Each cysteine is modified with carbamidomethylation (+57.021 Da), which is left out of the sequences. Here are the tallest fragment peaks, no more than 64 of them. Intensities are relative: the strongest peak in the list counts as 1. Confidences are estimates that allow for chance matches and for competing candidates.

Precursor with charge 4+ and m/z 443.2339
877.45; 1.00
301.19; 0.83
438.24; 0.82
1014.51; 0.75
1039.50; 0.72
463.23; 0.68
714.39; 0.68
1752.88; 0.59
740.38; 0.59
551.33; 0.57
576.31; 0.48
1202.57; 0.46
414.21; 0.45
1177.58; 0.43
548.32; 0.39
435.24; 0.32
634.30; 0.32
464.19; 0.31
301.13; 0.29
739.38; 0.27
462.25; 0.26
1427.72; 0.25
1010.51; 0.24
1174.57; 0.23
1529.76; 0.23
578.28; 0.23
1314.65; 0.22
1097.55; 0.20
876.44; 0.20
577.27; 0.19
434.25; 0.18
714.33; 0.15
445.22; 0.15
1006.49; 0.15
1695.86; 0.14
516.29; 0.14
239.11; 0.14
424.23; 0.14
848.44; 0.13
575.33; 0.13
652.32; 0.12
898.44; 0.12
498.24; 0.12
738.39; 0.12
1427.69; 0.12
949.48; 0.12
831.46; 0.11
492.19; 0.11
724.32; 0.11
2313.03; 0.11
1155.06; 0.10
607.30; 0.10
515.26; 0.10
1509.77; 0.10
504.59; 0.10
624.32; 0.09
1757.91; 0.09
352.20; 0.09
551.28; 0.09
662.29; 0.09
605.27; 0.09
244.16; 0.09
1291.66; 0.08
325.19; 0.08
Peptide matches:
- QLTHIYHYYIHGPK: firm
Mods: none
Precursor error: +0.9 ppm
Intensity explained: 61%
Backbone bonds with an ion: 9 of 13
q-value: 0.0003
Protein's organism: Mus musculus
Order not fixed by the main ion series: Q1-T3, H4-I5, P13-K14
Assignments:
ion	m/z
y7	877.45
y3	301.19
y4	438.24
y8	1014.51
b8-NH3	1039.50
b4-NH3	463.23
y6	714.39
y5	551.33
b5-NH3	576.31
b9-NH3	1202.57
int. HIY	414.21
y9	1177.58
int. YHY	464.19
int. YH	301.13
b6-NH3	739.38
b4-H2O	462.25
y11	1427.72
b10-H2O	1314.65
b7-NH3	876.44
int. TH	239.11
b5-H2O	575.33
b6-H2O	738.39
int. LTH	352.20
int. HIYH	551.28
y2	244.16
b3-H2O	325.19

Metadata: The sample under study is from Mus musculus. Proximity-biotinylated lysates (1 mg) digested with LysC/trypsin; biotinylated peptides enriched with anti-biotin antibody beads; C18 Stage tips; nanoElute C18 90 min gradient; timsTOF Pro positive mode PASEF. Experimental condition: treatment: proximity-dependent biotinylation of Lima1 interactors; extract: anti-biotin antibody enrichment of biotinylated peptides. Proteins were subjected to digestion with trypsin. The experiment used timsTOF Pro as its mass spectrometer. These are deconvoluted peaks, so an ion of higher charge, the precursor included, can appear at its 1+ m/z.